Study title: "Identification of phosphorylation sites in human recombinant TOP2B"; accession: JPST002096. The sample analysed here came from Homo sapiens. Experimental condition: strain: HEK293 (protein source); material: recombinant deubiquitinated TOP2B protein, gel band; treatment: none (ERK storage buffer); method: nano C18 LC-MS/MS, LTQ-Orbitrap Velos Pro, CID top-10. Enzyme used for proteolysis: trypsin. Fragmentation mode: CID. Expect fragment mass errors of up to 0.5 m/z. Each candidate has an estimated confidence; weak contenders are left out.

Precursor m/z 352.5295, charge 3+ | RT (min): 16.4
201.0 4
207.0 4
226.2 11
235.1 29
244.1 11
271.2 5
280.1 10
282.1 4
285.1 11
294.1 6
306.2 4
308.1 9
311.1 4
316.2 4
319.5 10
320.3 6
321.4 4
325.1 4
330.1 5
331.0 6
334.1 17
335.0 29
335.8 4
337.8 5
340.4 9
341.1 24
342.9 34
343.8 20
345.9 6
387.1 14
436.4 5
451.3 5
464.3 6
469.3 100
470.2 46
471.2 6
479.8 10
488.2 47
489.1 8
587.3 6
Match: PSSDTVPKPK
Confidence: 99%
Modified residues: none
Monoisotopic mass: 1054.5659 Da
Matched intensity: 48%
Bond coverage: 6 of 9
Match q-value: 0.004
Protein: DNA topoisomerase 2-beta (TOP2B, Q02880)
Taxon: Homo sapiens
Measured neutral mass: 1054.567 Da
Residues whose order the peaks leave open: S2-D4, P9-K10
Peak labels: 469.3 (y4); 488.2 (b5); 342.9 (b7++); 235.1 (y4++); 387.1 (b4); 244.1 (y2); 479.8 (y9++); 489.1 (b5 13C); 294.1 (b6++); 587.3 (b6)